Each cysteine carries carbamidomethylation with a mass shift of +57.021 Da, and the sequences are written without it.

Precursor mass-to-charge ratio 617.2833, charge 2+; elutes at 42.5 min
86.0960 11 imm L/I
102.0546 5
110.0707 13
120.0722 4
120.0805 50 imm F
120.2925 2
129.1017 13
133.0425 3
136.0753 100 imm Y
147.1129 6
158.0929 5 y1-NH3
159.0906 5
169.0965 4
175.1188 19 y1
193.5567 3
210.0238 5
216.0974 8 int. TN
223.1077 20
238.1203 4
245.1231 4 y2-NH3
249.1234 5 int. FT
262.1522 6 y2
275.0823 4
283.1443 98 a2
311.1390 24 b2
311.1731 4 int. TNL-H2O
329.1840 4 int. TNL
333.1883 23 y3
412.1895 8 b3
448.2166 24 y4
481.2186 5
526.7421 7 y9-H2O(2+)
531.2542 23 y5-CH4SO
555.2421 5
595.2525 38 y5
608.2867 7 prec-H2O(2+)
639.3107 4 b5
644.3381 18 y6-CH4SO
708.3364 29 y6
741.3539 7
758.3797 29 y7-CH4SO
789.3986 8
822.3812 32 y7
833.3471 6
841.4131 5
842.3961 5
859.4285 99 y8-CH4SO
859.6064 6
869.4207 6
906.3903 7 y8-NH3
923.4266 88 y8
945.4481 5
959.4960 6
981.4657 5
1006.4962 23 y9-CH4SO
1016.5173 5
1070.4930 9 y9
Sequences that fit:
- YFTNLM[Oxidation]DASR 99%
Mods: oxidation on M6
Chemical formula: C53H80N14O18S
Share of listed intensity explained: 83%
Bonds covered: 9 of 9
Protein match: phosphoglucomutase (alpha-D-glucose-1,6-bisphosphate-dependent) (GPM1, S8GGT0)
Protein positions: 399-408
Measured neutral mass: 1232.552 Da
Residues whose order the peaks leave open: none

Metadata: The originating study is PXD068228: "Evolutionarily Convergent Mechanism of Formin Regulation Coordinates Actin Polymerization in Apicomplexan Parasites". Sample source (organism): Toxoplasma gondii ME49. Proteins were subjected to digestion with trypsin. The instrument in this experiment was Orbitrap Eclipse.